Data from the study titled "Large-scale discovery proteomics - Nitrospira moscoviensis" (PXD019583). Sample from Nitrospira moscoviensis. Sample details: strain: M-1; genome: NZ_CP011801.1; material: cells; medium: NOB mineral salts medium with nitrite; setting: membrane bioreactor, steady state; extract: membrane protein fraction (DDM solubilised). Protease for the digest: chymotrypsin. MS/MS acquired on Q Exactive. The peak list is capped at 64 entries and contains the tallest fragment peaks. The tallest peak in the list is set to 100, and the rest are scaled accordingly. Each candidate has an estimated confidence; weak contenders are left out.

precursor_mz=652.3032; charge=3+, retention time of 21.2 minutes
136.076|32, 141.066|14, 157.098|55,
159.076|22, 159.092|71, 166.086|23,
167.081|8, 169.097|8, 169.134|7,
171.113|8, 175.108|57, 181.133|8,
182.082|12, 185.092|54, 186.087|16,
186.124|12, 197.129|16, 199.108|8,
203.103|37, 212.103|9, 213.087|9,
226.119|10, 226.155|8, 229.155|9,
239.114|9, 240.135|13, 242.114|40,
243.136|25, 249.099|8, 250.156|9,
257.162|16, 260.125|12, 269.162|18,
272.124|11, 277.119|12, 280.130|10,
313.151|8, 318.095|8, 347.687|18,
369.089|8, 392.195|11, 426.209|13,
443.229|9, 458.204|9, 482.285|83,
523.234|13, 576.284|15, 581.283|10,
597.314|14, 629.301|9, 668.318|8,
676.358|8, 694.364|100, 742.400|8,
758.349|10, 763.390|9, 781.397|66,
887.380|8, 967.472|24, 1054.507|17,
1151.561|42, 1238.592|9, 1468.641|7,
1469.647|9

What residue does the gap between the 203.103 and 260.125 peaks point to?
Delta = 57.022; match: glycine (G) (residue mass 57.021).

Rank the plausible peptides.
TTGAGVDDSPSWSPDGRHL
Assignment confidence: 99%

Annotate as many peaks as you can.
141.066 = TG-H2O internal, 157.098 = GV internal, 159.076 = TG internal, 159.092 = W immonium, 175.108 = a2, 185.092 = b2-H2O, 186.087 = GAG internal, 203.103 = b2, 213.087 = PD internal, 242.114 = b3-H2O, 260.125 = b3, 269.162 = y2, 272.124 = GVD internal, 313.151 = b4-H2O, 318.095 = DDS internal, 347.687 = y6²⁺, 426.209 = PDGR internal, 458.204 = SPSW internal, 482.285 = y4, 576.284 = y10²⁺, 597.314 = y5, 676.358 = y6-H2O, 694.364 = y6, 763.390 = y7-H2O, 781.397 = y7, 967.472 = y8, 1054.507 = y9, 1151.561 = y10, 1238.592 = y11, 1468.641 = y13, 1469.647 = y13 isotope

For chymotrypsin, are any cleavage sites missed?
1 (after W12).